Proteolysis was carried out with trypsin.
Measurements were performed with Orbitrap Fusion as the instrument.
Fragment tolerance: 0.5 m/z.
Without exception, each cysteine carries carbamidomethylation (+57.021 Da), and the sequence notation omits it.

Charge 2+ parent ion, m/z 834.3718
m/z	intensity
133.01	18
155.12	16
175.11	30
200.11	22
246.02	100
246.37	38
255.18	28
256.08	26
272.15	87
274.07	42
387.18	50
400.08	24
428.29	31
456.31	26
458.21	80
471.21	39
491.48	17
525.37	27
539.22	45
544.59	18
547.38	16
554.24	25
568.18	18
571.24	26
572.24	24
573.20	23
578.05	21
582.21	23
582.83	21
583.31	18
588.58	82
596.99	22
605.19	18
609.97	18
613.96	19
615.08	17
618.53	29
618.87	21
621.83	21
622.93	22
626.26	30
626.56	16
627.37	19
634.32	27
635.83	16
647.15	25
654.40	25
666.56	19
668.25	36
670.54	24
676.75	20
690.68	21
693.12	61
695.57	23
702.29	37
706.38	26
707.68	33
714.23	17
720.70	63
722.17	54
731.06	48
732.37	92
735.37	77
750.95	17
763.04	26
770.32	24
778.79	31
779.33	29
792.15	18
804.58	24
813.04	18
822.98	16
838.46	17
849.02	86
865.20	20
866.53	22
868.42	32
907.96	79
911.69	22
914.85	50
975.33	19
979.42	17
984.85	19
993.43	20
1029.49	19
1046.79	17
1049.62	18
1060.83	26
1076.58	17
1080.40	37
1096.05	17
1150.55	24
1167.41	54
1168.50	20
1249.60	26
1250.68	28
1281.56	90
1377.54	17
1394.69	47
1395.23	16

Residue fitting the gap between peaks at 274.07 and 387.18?
The match is leucine or isoleucine (L/I): gap 113.11, residue mass 113.08.

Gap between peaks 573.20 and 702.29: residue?
Spacing 129.09 -> glutamate (E), residue mass 129.04.

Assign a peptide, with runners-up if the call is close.
1) CLLNSTNYEDGEPR (99%)

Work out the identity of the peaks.
175.11 y1+ | 272.15 y2+ | 458.21 y4+ | 573.20 y5+ | 702.29 y6+ | 979.42 y8+ | 1080.40 y9+ | 1167.41 y10+ | 1281.56 y11+ | 1394.69 y12+ | 274.07 b2+ | 387.18 b3+ | 1377.54 y12-NH3+ | 571.24 b5-NH3+ | 1249.60 b11-H2O+ | 133.01 a1+ | 246.02 a2+ | 1168.50 y10+ iso1